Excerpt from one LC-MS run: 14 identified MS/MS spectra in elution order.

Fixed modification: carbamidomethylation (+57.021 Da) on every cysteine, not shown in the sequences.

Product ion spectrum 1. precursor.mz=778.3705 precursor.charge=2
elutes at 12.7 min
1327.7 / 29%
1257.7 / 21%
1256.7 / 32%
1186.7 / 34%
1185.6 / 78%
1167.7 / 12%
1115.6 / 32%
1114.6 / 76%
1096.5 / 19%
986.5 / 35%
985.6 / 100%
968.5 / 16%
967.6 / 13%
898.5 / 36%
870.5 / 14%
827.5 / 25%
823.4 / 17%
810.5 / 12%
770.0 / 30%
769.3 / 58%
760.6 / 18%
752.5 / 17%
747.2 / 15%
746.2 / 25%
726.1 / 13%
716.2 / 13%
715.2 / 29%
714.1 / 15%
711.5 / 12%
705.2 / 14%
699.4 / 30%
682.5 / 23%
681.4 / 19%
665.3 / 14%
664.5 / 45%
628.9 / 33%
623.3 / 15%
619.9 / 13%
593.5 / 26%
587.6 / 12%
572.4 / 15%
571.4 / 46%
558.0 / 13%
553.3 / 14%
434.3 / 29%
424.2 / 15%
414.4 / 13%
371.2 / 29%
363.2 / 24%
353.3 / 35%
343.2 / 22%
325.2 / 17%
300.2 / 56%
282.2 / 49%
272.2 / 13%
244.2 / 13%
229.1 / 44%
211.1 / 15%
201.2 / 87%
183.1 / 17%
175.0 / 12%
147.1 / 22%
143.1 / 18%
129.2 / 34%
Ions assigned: 147.1: y1+; 363.2: y3+; 434.3: y4+; 699.4: y6+; 827.5: y7+; 898.5: y8+; 985.6: y9+; 1114.6: y10+; 558.0: y10++; 1185.6: y11+; 593.5: y11++; 1256.7: y12+; 628.9: y12++; 1327.7: y13+; 664.5: y13++; 714.1: y14++; 229.1: b2+; 300.2: b3+; 371.2: b4+; 129.2: y1-H2O+; 681.4: y6-H2O+; 1096.5: y10-H2O+; 1167.7: y11-H2O+; 211.1: b2-H2O+; 282.2: b3-H2O+; 353.3: b4-H2O+; 424.2: b5-H2O+; 711.5: b8-H2O+; 201.2: a2+; 272.2: a3+; 343.2: a4+; 414.4: y7++ or a5+; 553.3: b6-H2O+ or y5-H2O+; 571.4: y5+ or b6+; 967.6: b10-H2O+ or y9-H2O+; 968.5: b10-NH3+ or y9-NH3+; 769.3: precursor-H2O++; 986.5: y9+ isotope; 1115.6: y10+ isotope; 1186.7: y11+ isotope; 1257.7: y12+ isotope
Possible peptides:
* EVAAAESAQQHASEK: 99%
Matched intensity: 78%; Cleavages seen: 12 of 14; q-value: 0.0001; Protein match: Sorting nexin (A0A913WNZ4); Residues: 333-347; Organism: Exaiptasia diaphana; Observed mass: 1554.726 Da; Residues whose order the peaks leave open: Q10-H11, S13-E14

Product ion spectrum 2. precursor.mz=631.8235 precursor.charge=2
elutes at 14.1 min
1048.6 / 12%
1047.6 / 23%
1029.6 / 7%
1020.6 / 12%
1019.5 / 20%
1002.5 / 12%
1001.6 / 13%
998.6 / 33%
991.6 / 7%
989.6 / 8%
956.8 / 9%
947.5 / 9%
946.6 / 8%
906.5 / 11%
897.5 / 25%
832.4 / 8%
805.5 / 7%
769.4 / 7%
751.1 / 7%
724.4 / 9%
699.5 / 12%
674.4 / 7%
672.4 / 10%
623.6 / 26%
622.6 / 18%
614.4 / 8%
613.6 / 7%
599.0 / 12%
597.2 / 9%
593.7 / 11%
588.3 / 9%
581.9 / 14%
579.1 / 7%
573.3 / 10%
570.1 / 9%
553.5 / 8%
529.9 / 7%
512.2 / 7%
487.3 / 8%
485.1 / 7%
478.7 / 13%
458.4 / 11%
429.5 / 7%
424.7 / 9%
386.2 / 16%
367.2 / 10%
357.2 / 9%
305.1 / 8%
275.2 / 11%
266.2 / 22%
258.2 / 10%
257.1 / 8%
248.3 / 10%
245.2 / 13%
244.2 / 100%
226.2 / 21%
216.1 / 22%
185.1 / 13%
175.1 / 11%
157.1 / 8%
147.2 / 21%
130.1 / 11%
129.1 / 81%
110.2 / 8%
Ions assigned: 147.2: y1+; 244.2: y2+; 357.2: y3+; 458.4: y4+; 832.4: y7+; 946.6: y8+; 1047.6: y9+; 216.1: b2+; 805.5: b7+; 906.5: b8+; 1019.5: b9+; 129.1: y1-H2O+; 226.2: y2-H2O+; 1029.6: y9-H2O+; 991.6: a9+; 573.3: y5+ or b5-H2O+; 672.4: y6+ or b6-H2O+; 1020.6: b9+ isotope; 1048.6: y9+ isotope
Possible peptides:
* SKTNCVDTIPK: 99%
Matched intensity: 44%; Cleavages seen: 7 of 10; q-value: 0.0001; Protein match: Uncharacterized protein (A0A913WSA1); Residues: 28-38; Organism: Exaiptasia diaphana; Observed mass: 1261.632 Da; Residues whose order the peaks leave open: S1-K2, C5-D7

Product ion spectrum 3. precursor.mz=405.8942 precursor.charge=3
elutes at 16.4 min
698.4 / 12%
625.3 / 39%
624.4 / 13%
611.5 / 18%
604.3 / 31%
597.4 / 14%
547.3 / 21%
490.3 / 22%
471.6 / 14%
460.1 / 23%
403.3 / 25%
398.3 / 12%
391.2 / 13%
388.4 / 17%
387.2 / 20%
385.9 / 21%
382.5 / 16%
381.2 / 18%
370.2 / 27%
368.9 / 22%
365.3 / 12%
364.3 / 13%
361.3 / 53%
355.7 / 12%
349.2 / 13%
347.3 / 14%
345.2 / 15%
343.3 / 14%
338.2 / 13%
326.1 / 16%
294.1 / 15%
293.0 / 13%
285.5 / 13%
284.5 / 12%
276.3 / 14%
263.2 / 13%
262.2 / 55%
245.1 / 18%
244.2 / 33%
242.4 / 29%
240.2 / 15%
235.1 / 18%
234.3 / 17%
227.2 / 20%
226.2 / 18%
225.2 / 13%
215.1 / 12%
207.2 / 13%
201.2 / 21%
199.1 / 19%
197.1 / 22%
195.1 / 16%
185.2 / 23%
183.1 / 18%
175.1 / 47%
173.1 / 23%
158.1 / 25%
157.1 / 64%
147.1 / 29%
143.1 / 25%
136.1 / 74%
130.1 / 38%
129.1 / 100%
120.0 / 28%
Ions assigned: 175.1: y1+; 262.2: y2+; 361.3: y3+; 490.3: y4+; 604.3: y5+; 370.2: b3+; 157.1: y1-H2O+; 244.2: y2-H2O+; 343.3: y3-H2O+; 225.2: b2-NH3+
Possible peptides:
* LKQLENEVSR: 99%
Matched intensity: 24%; Cleavages seen: 6 of 9; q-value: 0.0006; Protein match: Uncharacterized protein (A0A913WWE5); Residues: 401-410; Organism: Exaiptasia diaphana; Observed mass: 1214.661 Da; Residues whose order the peaks leave open: L1-Q3, L4-E5

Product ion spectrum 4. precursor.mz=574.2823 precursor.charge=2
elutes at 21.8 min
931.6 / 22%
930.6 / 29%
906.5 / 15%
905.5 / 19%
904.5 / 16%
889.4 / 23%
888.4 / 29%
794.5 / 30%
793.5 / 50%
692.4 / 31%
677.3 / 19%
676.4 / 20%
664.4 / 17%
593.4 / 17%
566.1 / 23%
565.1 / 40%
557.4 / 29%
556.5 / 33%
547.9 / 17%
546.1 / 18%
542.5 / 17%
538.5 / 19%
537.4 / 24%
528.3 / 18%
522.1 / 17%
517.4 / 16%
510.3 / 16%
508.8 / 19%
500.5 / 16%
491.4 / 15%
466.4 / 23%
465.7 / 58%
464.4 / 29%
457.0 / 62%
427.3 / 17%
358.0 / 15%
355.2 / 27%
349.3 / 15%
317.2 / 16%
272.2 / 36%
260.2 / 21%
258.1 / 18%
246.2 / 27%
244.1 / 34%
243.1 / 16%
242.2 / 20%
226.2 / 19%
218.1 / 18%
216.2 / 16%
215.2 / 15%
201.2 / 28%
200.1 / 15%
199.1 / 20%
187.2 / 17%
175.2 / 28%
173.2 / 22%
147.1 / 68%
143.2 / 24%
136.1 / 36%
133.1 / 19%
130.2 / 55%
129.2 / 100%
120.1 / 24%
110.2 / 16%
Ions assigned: 147.1: y1+; 260.2: y2+; 317.2: y3+; 464.4: y4+; 593.4: y5+; 692.4: y6+; 793.5: y7+; 930.6: y8+; 465.7: y8++; 218.1: b2+; 355.2: b3+; 888.4: b8+; 129.2: y1-H2O+; 565.1: precursor-H2O++; 110.2: Imm-H; 120.1: Imm-F; 794.5: y7+ isotope
Possible peptides:
* GCHTVEFGIK: 99%
Matched intensity: 37%; Cleavages seen: 8 of 9; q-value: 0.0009; Protein match: LIM zinc-binding domain-containing protein (A0A913YTC3); Residues: 79-88; Organism: Exaiptasia diaphana; Observed mass: 1146.550 Da; Residues whose order the peaks leave open: G1-C2

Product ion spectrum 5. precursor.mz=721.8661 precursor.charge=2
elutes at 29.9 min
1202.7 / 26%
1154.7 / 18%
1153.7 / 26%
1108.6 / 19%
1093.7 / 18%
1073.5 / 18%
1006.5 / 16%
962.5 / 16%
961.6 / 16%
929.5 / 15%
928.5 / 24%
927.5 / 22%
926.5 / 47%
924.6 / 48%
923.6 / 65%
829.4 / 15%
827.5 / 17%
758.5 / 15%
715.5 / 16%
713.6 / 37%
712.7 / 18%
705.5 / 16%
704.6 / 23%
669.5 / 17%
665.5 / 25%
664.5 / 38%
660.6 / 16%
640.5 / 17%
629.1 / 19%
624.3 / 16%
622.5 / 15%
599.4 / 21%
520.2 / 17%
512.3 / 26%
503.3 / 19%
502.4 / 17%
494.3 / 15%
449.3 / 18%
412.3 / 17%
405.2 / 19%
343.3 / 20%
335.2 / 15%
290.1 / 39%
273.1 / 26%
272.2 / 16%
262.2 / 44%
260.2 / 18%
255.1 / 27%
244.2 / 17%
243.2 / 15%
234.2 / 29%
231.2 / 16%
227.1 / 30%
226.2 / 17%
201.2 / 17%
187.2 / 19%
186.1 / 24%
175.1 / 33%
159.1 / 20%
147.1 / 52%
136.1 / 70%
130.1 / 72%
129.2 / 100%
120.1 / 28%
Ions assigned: 147.1: y1+; 234.2: y2+; 335.2: y3+; 1006.5: y9+; 1093.7: y10+; 629.1: y11++; 664.5: y12++; 494.3: b5+; 961.6: b9+; 1108.6: b10+; 129.2: y1-H2O+; 159.1: a2+; 712.7: precursor-H2O++; 120.1: Imm-F; 136.1: Imm-Y
Possible peptides:
* DAYSGRPLTFTSK: 99%
Matched intensity: 29%; Cleavages seen: 9 of 12; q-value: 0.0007; Observed mass: 1441.718 Da; Residues whose order the peaks leave open: R6-T9

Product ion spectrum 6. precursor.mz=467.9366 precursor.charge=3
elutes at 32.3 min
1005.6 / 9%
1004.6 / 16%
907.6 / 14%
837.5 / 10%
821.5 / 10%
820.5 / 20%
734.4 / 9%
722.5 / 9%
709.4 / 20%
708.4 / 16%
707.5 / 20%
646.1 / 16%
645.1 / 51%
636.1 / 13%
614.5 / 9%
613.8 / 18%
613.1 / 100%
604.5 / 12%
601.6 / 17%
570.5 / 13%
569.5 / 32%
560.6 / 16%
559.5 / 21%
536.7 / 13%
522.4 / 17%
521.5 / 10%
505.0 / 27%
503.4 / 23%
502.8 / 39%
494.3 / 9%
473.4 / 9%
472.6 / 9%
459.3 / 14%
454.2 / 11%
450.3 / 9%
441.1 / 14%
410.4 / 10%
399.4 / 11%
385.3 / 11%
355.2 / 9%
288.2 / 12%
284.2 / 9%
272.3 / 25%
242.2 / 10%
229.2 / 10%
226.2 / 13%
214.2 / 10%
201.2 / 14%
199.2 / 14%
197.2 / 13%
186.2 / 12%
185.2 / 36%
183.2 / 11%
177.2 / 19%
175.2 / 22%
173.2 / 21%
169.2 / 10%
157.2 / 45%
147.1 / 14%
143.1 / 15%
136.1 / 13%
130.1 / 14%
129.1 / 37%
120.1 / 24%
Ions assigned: 175.2: y1+; 272.3: y2+; 385.3: y3+; 522.4: y4+; 707.5: y6+; 820.5: y7+; 907.6: y8+; 454.2: y8++; 1004.6: y9+; 502.8: y9++; 185.2: b2+; 284.2: b3+; 614.5: b12++; 734.4: b8-H2O+; 157.2: a2+ or y1-H2O+; 821.5: y7+ isotope; 1005.6: y9+ isotope
Possible peptides:
* AIVNPSLGQHIPR: 99%
Matched intensity: 28%; Cleavages seen: 10 of 12; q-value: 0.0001; Protein match: Uncharacterized protein (A0A913XCB8); Residues: 608-620; Organism: Exaiptasia diaphana; Observed mass: 1400.788 Da; Residues whose order the peaks leave open: A1-I2, G8-Q9

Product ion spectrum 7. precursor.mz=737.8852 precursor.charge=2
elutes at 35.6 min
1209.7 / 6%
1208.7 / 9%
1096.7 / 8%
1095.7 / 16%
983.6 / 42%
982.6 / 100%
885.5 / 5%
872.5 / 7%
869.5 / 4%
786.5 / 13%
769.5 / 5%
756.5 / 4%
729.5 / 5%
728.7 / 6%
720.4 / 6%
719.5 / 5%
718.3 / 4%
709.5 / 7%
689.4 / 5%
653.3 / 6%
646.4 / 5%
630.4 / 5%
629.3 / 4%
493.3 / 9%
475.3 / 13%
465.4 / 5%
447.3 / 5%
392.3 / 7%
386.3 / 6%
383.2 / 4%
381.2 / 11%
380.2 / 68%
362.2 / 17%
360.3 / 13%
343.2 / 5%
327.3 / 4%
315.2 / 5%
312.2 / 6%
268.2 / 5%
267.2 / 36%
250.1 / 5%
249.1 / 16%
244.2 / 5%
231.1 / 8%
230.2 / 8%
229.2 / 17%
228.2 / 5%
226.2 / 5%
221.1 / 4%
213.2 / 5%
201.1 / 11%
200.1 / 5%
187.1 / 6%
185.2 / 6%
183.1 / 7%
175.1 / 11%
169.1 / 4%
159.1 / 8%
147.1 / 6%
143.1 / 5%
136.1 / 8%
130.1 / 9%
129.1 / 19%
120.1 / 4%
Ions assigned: 175.1: y1+; 360.3: y3+; 982.6: y9+; 1095.7: y10+; 1208.7: y11+; 267.2: b2+; 380.2: b3+; 493.3: b4+; 228.2: y2-H2O+; 229.2: y2-NH3+; 343.2: y3-NH3+; 249.1: b2-H2O+; 362.2: b3-H2O+; 465.4: a4+; 475.3: b4-H2O+ or y4+; 786.5: b7+ or y7+; 381.2: b3+ isotope; 983.6: y9+ isotope; 1096.7: y10+ isotope; 1209.7: y11+ isotope
Possible peptides:
* EHLIPVPVDDNAR: 99%
Matched intensity: 61%; Cleavages seen: 5 of 12; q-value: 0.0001; Protein match: Uncharacterized protein (A0A913XY70); Residues: 315-327; Organism: Exaiptasia diaphana; Observed mass: 1473.756 Da; Residues whose order the peaks leave open: E1-H2, P5-D10, N11-A12

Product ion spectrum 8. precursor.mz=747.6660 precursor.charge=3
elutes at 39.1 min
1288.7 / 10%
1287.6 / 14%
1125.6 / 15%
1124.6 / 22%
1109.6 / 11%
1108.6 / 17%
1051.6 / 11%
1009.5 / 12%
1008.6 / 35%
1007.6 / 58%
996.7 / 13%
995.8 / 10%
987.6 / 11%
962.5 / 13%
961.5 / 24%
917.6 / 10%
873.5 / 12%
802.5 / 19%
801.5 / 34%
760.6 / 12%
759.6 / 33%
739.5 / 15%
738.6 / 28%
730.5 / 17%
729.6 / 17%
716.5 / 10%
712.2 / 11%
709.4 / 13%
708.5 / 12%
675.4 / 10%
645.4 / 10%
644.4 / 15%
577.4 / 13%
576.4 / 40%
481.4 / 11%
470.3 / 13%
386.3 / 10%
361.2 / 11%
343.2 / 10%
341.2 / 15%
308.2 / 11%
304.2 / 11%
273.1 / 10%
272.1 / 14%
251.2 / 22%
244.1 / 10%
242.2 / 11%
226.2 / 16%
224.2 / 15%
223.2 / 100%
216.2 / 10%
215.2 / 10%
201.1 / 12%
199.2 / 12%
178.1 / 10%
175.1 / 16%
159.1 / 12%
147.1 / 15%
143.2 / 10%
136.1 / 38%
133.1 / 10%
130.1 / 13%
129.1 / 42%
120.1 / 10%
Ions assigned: 147.1: y1+; 576.4: y5+; 801.5: y7+; 961.5: y8+; 481.4: y8++; 1124.6: y9+; 1287.6: y10+; 644.4: y10++; 759.6: y12++; 251.2: b2+; 308.2: b3+; 129.1: y1-H2O+; 361.2: y3-NH3+; 223.2: a2+; 136.1: Imm-Y; 577.4: y5+ isotope; 802.5: y7+ isotope; 962.5: y8+ isotope; 1125.6: y9+ isotope; 1288.7: y10+ isotope
Possible peptides:
* SYGTSDITEYYCPKPTCAK: 99%
Matched intensity: 45%; Cleavages seen: 9 of 18; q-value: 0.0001; Protein match: Uncharacterized protein (A0A913XHZ2); Residues: 58-76; Organism: Exaiptasia diaphana; Observed mass: 2239.976 Da; Residues whose order the peaks leave open: S1-Y2, T4-I7, T8-E9, P13-K14, P15-A18

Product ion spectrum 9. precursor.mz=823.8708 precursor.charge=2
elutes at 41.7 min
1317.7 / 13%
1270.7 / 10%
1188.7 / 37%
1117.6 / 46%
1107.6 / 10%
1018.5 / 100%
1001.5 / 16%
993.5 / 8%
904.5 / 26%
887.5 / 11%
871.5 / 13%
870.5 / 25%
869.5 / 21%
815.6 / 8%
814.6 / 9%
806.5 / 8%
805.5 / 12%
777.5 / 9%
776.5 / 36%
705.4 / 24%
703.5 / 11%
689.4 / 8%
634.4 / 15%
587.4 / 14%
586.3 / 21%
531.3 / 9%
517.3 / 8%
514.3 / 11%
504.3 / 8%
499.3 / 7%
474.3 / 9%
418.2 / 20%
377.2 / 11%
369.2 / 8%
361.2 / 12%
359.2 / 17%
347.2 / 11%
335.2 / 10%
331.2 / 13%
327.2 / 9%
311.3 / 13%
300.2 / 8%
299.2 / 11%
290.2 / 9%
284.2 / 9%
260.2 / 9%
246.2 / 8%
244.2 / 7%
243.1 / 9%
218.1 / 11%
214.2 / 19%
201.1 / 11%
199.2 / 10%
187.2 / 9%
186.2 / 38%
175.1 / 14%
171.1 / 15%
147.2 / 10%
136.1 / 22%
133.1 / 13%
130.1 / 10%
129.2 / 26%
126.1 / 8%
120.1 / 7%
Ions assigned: 147.2: y1+; 260.2: y2+; 504.3: y4+; 993.5: y8+; 1107.6: y9+; 1270.7: y10+; 214.2: b2+; 377.2: b3+; 870.5: b7+; 129.2: y1-H2O+; 243.1: y2-NH3+; 359.2: b3-H2O+; 186.2: a2+; 136.1: Imm-Y; 871.5: b7+ isotope
Possible peptides:
* NVYYNSECIEDIK: 99%
Matched intensity: 24%; Cleavages seen: 8 of 12; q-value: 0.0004; Protein match: Glycine N-methyltransferase (A0A913XBK0); Residues: 193-205; Organism: Exaiptasia diaphana; Observed mass: 1645.727 Da; Residues whose order the peaks leave open: N1-V2, S6-E7, C8-I9, E10-D11

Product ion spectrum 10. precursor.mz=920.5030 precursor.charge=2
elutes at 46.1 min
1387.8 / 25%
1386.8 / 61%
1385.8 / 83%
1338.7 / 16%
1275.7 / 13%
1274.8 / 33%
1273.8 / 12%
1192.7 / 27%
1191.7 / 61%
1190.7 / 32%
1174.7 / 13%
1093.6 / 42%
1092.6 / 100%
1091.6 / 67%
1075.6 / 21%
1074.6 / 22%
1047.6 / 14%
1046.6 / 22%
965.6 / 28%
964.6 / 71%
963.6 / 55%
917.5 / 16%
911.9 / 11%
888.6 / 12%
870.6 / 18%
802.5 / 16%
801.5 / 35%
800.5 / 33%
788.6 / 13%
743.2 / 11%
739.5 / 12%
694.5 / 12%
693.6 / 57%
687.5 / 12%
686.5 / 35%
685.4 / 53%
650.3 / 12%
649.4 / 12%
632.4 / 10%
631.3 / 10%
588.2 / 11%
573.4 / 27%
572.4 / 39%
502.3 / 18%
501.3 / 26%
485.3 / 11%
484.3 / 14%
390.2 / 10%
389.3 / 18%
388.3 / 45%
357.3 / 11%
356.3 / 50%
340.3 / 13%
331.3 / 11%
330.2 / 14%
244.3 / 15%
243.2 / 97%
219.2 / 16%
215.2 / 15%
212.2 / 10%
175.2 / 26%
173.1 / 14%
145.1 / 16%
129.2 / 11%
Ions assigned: 175.2: y1+; 788.6: y6+; 917.5: y7+; 1046.6: y8+; 1174.7: y9+; 1385.8: y11+; 693.6: y11++; 743.2: y12++; 243.2: b2+; 356.3: b3+; 649.4: b6-NH3+; 215.2: a2+; 911.9: precursor-H2O++; 357.3: b3+ isotope; 1047.6: y8+ isotope; 1386.8: y11+ isotope
Possible peptides:
* IEIVPNKEENCLIIR: 99%
Matched intensity: 29%; Cleavages seen: 8 of 14; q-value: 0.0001; Protein match: Histidine kinase/HSP90-like ATPase domain-containing protein (A0A913WZW4); Residues: 77-91; Organism: Exaiptasia diaphana; Observed mass: 1838.991 Da; Residues whose order the peaks leave open: I1-E2, P5-N6, N10-I14

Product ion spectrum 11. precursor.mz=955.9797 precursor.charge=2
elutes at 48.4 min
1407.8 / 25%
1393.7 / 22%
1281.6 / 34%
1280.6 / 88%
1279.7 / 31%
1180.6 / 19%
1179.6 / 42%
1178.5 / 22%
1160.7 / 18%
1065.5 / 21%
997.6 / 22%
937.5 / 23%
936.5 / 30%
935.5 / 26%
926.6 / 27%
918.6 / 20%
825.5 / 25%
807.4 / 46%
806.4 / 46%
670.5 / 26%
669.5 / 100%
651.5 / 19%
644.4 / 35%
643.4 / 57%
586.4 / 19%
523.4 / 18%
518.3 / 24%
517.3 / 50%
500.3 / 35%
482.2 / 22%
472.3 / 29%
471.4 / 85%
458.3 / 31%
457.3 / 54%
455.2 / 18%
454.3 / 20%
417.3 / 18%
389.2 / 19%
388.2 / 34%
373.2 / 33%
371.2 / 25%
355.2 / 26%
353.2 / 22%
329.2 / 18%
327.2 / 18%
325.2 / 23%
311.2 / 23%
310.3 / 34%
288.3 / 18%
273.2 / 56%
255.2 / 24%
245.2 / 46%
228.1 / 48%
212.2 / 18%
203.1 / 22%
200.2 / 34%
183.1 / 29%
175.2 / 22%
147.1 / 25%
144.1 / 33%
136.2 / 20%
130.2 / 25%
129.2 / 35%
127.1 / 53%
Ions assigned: 147.1: y1+; 471.4: y4+; 669.5: y6+; 825.5: y8+; 926.6: y9+; 997.6: y10+; 1160.7: y11+; 1407.8: y13+; 203.1: b2+; 129.2: y1-H2O+; 454.3: y4-NH3+; 651.5: y6-H2O+; 373.2: b4-H2O+; 175.2: a2+; 136.2: Imm-Y; 472.3: y4+ isotope; 670.5: y6+ isotope
Possible peptides:
* TTTSISCYATGVPTPNIK: 99%
Matched intensity: 27%; Cleavages seen: 9 of 17; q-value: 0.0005; Protein match: Sushi, von Willebrand factor type A, EGF and pentraxin domain-containing protein 1-like (A0A913XCR5); Residues: 857-874; Organism: Exaiptasia diaphana; Observed mass: 1909.945 Da; Residues whose order the peaks leave open: T3-I5, S6-C7, G11-V12, P13-T14, P15-I17

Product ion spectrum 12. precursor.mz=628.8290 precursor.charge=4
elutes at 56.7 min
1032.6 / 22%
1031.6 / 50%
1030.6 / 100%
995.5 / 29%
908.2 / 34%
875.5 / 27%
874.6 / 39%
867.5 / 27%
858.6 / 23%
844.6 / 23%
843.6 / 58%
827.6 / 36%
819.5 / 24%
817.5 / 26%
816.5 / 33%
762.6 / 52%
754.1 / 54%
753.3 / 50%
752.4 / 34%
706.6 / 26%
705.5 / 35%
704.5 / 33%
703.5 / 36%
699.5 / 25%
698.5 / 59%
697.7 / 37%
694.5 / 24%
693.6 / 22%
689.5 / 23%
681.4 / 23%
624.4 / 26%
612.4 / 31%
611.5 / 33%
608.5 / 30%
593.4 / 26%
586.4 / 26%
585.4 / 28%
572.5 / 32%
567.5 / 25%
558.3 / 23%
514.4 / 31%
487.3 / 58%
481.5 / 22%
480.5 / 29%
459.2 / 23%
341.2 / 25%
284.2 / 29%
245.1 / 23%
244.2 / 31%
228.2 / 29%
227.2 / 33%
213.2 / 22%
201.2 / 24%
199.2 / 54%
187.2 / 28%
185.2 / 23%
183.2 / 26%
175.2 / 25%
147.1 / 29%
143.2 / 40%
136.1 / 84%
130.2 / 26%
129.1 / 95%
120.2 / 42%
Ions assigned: 147.1: y1+; 681.4: y5+; 752.4: y6+; 867.5: y7+; 995.5: y8+; 697.7: y12++; 843.6: y14++; 908.2: y15++; 585.4: b5+; 827.6: b7+; 129.1: y1-H2O+; 341.2: b3+ or y5++; 567.5: y4+ or b5-H2O+; 120.2: Imm-F; 136.1: Imm-Y
Possible peptides:
* VKLPFIEYQGDKVQDANFCIK: 99%
Matched intensity: 27%; Cleavages seen: 9 of 20; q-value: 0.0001; Protein match: Failed axon connections protein (A0A913XQ18); Residues: 108-128; Organism: Exaiptasia diaphana; Observed mass: 2511.287 Da; Residues whose order the peaks leave open: V1-F5, Y8-Q9, G10-V13, N17-I20

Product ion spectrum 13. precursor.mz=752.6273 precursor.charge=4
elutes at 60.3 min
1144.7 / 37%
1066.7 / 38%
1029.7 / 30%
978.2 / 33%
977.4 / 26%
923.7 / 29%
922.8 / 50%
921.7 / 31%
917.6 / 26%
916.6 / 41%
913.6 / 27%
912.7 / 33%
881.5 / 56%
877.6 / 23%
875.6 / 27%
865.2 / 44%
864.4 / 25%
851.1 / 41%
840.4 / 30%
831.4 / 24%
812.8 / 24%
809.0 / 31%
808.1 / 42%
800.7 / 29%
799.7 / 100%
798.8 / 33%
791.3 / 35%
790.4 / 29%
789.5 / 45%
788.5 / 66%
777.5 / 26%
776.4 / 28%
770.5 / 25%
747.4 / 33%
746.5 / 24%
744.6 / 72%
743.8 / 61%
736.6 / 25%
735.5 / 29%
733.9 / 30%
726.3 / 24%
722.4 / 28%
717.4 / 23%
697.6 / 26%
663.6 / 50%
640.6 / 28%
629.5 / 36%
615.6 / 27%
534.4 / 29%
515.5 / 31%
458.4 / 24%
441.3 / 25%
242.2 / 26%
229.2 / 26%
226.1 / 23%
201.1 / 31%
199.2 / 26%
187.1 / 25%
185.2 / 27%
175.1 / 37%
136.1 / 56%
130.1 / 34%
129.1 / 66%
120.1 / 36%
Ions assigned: 175.1: y1+; 788.5: y6+; 916.6: y7+; 1029.7: y8+; 515.5: y8++; 1144.7: y9+; 629.5: y10++; 743.8: y12++; 808.1: y13++; 921.7: y15++; 242.2: b2+; 534.4: b4+; 663.6: b5+; 877.6: b7+; 697.6: b11++; 770.5: y6-H2O+; 136.1: Imm-Y; 917.6: y7+ isotope
Possible peptides:
* IKEYELTCENLQNDLDLKEEELIR: 99%
Matched intensity: 30%; Cleavages seen: 13 of 23; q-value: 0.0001; Protein match: Uncharacterized protein (A0A913XP83); Residues: 187-210; Organism: Exaiptasia diaphana; Observed mass: 3006.480 Da; Residues whose order the peaks leave open: I1-K2, E3-Y4, L6-T7, C8-E9, N10-L11, N13-D14, E19-I23

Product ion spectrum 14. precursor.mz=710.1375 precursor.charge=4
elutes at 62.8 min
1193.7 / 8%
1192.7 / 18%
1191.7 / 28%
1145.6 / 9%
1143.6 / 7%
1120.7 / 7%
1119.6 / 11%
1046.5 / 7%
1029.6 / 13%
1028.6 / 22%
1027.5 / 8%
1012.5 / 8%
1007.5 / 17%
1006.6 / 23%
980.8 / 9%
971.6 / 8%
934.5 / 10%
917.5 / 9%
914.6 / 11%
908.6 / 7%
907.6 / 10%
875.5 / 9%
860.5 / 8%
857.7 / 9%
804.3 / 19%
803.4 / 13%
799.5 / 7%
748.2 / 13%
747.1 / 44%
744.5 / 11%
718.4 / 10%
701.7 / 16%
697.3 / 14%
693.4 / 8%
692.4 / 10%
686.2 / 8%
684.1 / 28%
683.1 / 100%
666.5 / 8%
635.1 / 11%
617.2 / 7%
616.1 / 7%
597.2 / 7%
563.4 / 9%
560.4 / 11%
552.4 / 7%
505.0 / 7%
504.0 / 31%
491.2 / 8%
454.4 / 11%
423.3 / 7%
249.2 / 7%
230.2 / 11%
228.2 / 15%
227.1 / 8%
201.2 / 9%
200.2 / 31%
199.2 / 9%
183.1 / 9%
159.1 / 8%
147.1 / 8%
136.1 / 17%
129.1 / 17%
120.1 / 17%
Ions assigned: 147.1: y1+; 491.2: y4+; 804.3: y7+; 875.5: y8+; 1012.5: y9+; 683.1: y13++; 718.4: y14++; 747.1: y15++; 803.4: y16++; 697.3: b6+; 1006.6: b9+; 504.0: b9++; 1119.6: b10+; 560.4: b10++; 617.2: b11++; 129.1: y1-H2O+; 200.2: y2-H2O+; 454.4: b4+ or b8++; 907.6: b8+ or y18-H2O++; 1007.5: b9+ isotope; 1120.7: b10+ isotope
Possible peptides:
* NKNPDQPLVILLGAPPSAHAVVDCLAK: 99%
Matched intensity: 47%; Cleavages seen: 12 of 26; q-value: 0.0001; Protein match: Torsin-1A-interacting protein 1/2 AAA+ activator domain-containing protein (A0A913X9E6); Residues: 283-309; Organism: Exaiptasia diaphana; Observed mass: 2836.521 Da; Residues whose order the peaks leave open: N1-Q6, P7-V9, P15-A18, V21-D23, C24-A26

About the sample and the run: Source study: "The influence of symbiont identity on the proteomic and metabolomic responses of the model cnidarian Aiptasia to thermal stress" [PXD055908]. Origin (species): Exaiptasia diaphana. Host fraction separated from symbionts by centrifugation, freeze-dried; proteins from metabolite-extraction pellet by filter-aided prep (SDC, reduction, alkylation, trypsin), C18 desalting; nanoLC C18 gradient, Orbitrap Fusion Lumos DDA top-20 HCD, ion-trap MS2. Proteins were cut into peptides with trypsin. Fragmentation: HCD; instrument: Orbitrap Fusion Lumos. Fragment m/z values are accurate only to about 0.5.